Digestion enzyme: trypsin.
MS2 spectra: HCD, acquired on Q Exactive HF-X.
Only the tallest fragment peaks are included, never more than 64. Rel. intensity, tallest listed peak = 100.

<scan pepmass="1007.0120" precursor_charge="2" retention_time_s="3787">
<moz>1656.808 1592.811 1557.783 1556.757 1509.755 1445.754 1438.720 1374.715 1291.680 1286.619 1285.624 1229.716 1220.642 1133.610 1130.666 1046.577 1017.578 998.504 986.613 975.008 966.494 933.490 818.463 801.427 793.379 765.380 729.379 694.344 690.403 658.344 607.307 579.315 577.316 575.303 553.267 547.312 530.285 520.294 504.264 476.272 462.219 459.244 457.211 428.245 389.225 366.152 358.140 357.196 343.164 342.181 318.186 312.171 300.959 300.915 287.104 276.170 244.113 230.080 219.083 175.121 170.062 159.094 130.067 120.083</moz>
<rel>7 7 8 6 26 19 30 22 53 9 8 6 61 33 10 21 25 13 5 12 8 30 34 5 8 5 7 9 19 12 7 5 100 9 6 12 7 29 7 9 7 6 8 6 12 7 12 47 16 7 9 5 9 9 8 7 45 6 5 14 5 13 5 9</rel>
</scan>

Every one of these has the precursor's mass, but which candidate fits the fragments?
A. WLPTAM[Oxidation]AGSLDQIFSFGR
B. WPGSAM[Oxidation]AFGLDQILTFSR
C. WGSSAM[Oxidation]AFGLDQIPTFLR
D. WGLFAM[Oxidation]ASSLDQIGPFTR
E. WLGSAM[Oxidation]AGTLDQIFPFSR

Candidate D: WGLFAM[Oxidation]ASSLDQIGPFTR. Matched b and y ions: 1 for A, 1 for B, 1 for C, 17 for D and 3 for E.

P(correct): 0.99
Interpreted peaks: 175.121 -> y1 +R | 276.170 -> y2 +T | 520.294 -> y4 +PF | 577.316 -> y5 +G | 690.403 -> y6 +I | 818.463 -> y7 +Q | 933.490 -> y8 +D | 1046.577 -> y9 +L | 1133.610 -> y10 +S | 1220.642 -> y11 +S | 1291.680 -> y12 +A | 1438.720 -> y13 +M[Oxidation] | 1509.755 -> y14 +A | 244.113 -> b2 +WG | 357.196 -> b3 +L | 504.264 -> b4 +F | 575.303 -> b5 +A | 793.379 -> b7 +M[Oxidation]A | 1374.715 -> y13-CH4SO | 1445.754 -> y14-CH4SO | 658.344 -> b6-CH4SO | 729.379 -> b7-CH4SO | 476.272 -> a4 | 547.312 -> a5 | 765.380 -> a7 | 975.008 -> precursor-CH4SO++ | 998.504 -> precursor-NH3++ | 219.083 -> internal AM[Oxidation] | 318.186 -> internal GLF | 366.152 -> internal FAM[Oxidation] | 389.225 -> internal GLFA | 120.083 -> imm F | 159.094 -> imm W